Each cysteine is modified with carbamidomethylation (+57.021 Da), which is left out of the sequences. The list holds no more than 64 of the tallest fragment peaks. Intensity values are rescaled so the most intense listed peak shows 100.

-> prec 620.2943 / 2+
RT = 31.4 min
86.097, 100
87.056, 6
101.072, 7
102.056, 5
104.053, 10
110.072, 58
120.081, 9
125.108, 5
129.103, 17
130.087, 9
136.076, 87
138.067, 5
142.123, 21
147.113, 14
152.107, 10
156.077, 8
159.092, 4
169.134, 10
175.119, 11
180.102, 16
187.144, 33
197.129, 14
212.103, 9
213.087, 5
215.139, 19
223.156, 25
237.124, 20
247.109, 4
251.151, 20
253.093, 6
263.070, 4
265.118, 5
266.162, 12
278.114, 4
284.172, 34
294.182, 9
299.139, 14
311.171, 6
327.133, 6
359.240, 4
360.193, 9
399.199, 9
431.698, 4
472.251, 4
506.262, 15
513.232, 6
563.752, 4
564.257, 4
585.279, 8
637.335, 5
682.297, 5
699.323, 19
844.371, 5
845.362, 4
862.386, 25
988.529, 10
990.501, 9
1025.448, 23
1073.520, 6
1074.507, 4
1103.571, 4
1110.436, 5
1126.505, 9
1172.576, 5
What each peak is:
147.113	y1 +K
284.172	y2 +H
399.199	y3 +D
585.279	y4 +W
699.323	y5 +N
862.386	y6 +Y
431.698	y6(2+)
1025.448	y7 +Y
513.232	y7(2+)
1126.505	y8 +T
563.752	y8(2+)
215.139	b2 +LT
129.103	y1-H2O
130.087	y1-NH3
266.162	y2-H2O
682.297	y5-NH3
844.371	y6-H2O
845.362	y6-NH3
197.129	b2-H2O
360.193	b3-H2O
187.144	a2
237.124	internal TY-CO
247.109	internal TY-H2O
253.093	internal DH
265.118	internal TY
278.114	internal YN
299.139	internal YY-CO
327.133	internal YY
86.097	imm L/I
87.056	imm N
110.072	imm H
136.076	imm Y
159.092	imm W
564.257	y8(2+) 13C
Best hit: LTYYNWDHK
Certainty: 99%
Mods: none | Chemical formula: C59H78N14O16 | Theoretical neutral mass: 1238.5720 Da | Matched intensity: 69% | Cleavages seen: 8 of 8 | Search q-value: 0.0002 | Stretches of unproven order: none
Looks chimeric with: IM[+15.9949]DPNVVGQNHYDIAR/3 at m/z 619.97, with y1 175.119, y3 359.240, y5 637.335, y9 1073.520, y10 1172.576

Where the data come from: Protein cleavage by trypsin. The method of fragmentation was HCD.